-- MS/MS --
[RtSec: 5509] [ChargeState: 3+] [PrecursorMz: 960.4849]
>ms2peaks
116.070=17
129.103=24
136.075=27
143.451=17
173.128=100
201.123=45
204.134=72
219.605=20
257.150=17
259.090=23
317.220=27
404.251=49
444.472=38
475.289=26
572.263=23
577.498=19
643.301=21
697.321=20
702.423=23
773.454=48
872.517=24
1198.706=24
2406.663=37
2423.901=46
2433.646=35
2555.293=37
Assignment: SIENQAASVIQSSSSIEEM[Oxidation]VANIASIGK
Confidence: 90%
Formula: C119H203N33O47S | Precursor error: +3.4 ppm | Cleavages seen: 10 of 27 | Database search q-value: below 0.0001 | Stretches of unproven order: S1-I2, E3-Q5, A7-M19, N22-I23, G27-K28
Interpreted peaks: a2 (173.128) | y2 (204.134) | y4 (404.251) | y8 (773.454) | b2 (201.123) | y3 (317.220) | y5 (475.289) | y9 (872.517) | y1-H2O (129.103) | y7 (702.423) | b5 (572.263) | b6 (643.301) | b7-NH3 (697.321)

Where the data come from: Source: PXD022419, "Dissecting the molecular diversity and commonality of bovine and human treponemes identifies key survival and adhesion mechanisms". Sample details: material: cell pellet. Digest: trypsin. What were the spectra measured on? Q Exactive.